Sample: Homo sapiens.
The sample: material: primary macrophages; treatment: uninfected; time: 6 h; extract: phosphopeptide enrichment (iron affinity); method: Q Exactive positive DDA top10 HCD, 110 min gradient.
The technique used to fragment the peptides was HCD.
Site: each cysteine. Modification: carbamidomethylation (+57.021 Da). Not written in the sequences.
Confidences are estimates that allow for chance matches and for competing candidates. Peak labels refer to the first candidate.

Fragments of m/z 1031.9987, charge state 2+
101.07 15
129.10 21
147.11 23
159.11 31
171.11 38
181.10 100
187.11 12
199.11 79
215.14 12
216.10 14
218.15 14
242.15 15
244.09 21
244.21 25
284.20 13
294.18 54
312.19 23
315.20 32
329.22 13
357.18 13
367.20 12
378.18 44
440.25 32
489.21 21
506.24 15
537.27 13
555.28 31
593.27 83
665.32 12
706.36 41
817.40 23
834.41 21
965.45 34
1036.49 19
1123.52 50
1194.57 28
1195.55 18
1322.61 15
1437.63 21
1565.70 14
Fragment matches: y1 (147.11), y2 (218.15), y3 (378.18), y4 (506.24), y5 (593.27), y6 (706.36), y7 (834.41), y8 (965.45), y9 (1036.49), y10 (1123.52), y11 (1194.57), y12 (1322.61), y13 (1437.63), y14 (1565.70), b2 (187.11), y1-H2O (129.10), y4-NH3 (489.21), y7-NH3 (817.40), b4-H2O (367.20), a2 (159.11), int PT-CO (171.11), int PT-H2O (181.10), int PT (199.11), int TI (215.14), int SQ (216.10), int IQ (242.15), int QD (244.09), int PTI-H2O (294.18), int PTI (312.19), int IQD (357.18), int PTIQ (440.25), int PTIQD (555.28), Q immonium (101.07)
Top hit: SVPTIQDQASAMQLSQCAK (very strong)
Modifications: only the fixed ones; Calculated mass: 2061.9823 Da; Mass error: +0.3 ppm; Protein match: Talin-1 (TLN1, Q9Y490); Position in protein: 1007-1025; Protein's organism: Homo sapiens; Residues whose order the peaks leave open: S1-V2, P3-I5